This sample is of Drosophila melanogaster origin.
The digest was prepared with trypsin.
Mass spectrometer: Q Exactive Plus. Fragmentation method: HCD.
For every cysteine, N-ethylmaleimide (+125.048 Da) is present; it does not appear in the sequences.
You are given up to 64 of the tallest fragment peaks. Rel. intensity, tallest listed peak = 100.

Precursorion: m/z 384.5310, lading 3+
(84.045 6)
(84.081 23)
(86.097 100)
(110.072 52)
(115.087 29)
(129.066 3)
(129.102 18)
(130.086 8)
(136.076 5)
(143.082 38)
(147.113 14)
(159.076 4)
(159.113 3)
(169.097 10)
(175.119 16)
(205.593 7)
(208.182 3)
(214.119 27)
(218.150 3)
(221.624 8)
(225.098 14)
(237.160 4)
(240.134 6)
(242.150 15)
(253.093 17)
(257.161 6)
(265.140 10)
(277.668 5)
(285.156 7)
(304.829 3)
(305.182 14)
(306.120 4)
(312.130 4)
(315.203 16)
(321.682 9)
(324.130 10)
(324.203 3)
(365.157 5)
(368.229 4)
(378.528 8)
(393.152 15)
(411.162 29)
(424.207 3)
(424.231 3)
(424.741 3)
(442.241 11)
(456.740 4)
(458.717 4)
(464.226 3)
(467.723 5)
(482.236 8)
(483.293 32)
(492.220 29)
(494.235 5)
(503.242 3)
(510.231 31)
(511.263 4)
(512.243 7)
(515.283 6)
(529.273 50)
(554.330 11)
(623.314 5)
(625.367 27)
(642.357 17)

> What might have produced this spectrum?
HDASVISHSAK (high, 99%)

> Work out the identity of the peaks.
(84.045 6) unknown
(84.081 23) immonium K-NH3
(86.097 100) immonium L/I
(110.072 52) immonium H
(115.087 29) unknown
(129.066 3) unknown
(129.102 18) y1-H2O
(130.086 8) y1-NH3
(136.076 5) unknown
(143.082 38) unknown
(147.113 14) y1
(159.076 4) internal AS
(159.113 3) unknown
(169.097 10) unknown
(175.119 16) unknown
(205.593 7) unknown
(208.182 3) unknown
(214.119 27) unknown
(218.150 3) y2
(221.624 8) y4++
(225.098 14) a2
(237.160 4) unknown
(240.134 6) unknown
(242.150 15) unknown
(253.093 17) b2
(257.161 6) unknown
(265.140 10) y5++
(277.668 5) unknown
(285.156 7) unknown
(304.829 3) unknown
(305.182 14) y3
(306.120 4) b3-H2O
(312.130 4) internal SHS
(315.203 16) unknown
(321.682 9) y6++
(324.130 10) b3
(324.203 3) unknown
(365.157 5) unknown
(368.229 4) unknown
(378.528 8) prec-H2O+++
(393.152 15) b4-H2O
(411.162 29) b4
(424.207 3) b8++
(424.231 3) y4-H2O
(424.741 3) unknown
(442.241 11) y4
(456.740 4) unknown
(458.717 4) b9-H2O++
(464.226 3) unknown
(467.723 5) b9++
(482.236 8) a5
(483.293 32) unknown
(492.220 29) b5-H2O
(494.235 5) b10-H2O++
(503.242 3) b10++
(510.231 31) b5
(511.263 4) y5-H2O
(512.243 7) y5-NH3
(515.283 6) unknown
(529.273 50) y5
(554.330 11) unknown
(623.314 5) b6
(625.367 27) unknown
(642.357 17) y6

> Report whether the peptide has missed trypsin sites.
No.

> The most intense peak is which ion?
The m/z 86.097 peak is immonium L/I, meaning the immonium ion of leucine or isoleucine.